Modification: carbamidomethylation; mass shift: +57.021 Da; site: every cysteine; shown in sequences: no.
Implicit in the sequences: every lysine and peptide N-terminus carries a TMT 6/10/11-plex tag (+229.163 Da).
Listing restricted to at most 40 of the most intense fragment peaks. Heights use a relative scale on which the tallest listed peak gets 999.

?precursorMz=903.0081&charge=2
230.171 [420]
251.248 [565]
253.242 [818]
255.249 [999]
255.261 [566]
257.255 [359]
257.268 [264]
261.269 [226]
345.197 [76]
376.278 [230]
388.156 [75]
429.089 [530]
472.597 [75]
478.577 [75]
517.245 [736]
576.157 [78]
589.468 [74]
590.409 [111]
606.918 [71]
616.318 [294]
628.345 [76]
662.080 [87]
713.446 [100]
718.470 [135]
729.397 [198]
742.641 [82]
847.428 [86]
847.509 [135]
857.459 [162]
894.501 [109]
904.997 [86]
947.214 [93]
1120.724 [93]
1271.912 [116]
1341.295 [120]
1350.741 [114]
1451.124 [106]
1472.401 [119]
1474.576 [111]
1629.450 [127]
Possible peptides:
  DGDVIQTEGATLK	very strong
Precursor error: +1.8 ppm; Matched intensity: 29%; Bonds covered: 9 of 12; Taxon: Cyprinodon variegatus; Stretches of unproven order: G2-D3, G9-A10, T11-L12
Fragment assignments:
230.171 [420] "cleaved tag"
251.248 [565] "none"
253.242 [818] "none"
255.249 [999] "none"
255.261 [566] "none"
257.255 [359] "none"
257.268 [264] "none"
261.269 [226] "none"
345.197 [76] "b1"
376.278 [230] "y1"
388.156 [75] "none"
429.089 [530] "none"
472.597 [75] "none"
478.577 [75] "none"
517.245 [736] "b3"
576.157 [78] "none"
589.468 [74] "none"
590.409 [111] "y3"
606.918 [71] "none"
616.318 [294] "b4"
628.345 [76] "none"
662.080 [87] "none"
713.446 [100] "none"
718.470 [135] "y5"
729.397 [198] "b5"
742.641 [82] "none"
847.428 [86] "none"
847.509 [135] "y6"
857.459 [162] "b6"
894.501 [109] "parent-NH3^2"
904.997 [86] "none"
947.214 [93] "none"
1120.724 [93] "none"
1271.912 [116] "none"
1341.295 [120] "none"
1350.741 [114] "none"
1451.124 [106] "none"
1472.401 [119] "none"
1474.576 [111] "none"
1629.450 [127] "none"

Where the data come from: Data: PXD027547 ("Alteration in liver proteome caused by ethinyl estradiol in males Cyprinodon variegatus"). Origin (species): Cyprinodon variegatus. The sample: run type: fraction series; material: liver; sex: male; TMT mix: 5 ethinyl estradiol 100 ng/L pools and 5 solvent control (DMSO) pools; time: 7 days exposure. Digested with trypsin. Spectra were acquired on LTQ Orbitrap Elite.